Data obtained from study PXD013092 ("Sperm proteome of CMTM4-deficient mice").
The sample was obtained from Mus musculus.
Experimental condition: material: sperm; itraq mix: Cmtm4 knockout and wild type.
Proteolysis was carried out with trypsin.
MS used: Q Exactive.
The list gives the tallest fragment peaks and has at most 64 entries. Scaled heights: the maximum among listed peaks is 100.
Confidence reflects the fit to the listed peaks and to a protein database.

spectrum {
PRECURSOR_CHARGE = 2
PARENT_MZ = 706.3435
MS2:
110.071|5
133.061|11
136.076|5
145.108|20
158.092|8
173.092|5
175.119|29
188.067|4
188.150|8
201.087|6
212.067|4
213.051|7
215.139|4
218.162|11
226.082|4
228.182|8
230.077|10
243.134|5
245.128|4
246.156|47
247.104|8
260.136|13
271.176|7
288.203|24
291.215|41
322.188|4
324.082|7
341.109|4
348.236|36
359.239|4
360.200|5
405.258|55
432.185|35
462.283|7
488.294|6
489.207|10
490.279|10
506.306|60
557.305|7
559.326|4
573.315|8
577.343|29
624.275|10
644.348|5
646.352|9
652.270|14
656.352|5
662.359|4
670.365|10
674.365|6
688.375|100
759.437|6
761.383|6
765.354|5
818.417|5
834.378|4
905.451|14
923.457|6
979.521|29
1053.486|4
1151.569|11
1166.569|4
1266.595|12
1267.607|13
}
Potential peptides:
- [iTRAQ4plex]-TPFTTSGSLENN | 0.90
Chemical formula: C57[13C]3H94N15[15N]O23 | Matched intensity: 19% | From protein: Cysteine dioxygenase type 1 (Cdo1, P60334) | Location: 189-200 | Organism: Mus musculus | Precursor neutral mass: 1410.672 Da
Peak labels: b1 at 246.156; cleaved tag at 145.108; b8-H2O at 905.451; y1 at 133.061; a1 at 218.162; b3 at 490.279; y2-NH3 at 230.077; b4-H2O at 573.315; y2 at 247.104; a3 at 462.283; b5-H2O at 674.365; b8 at 923.457; b7-H2O at 818.417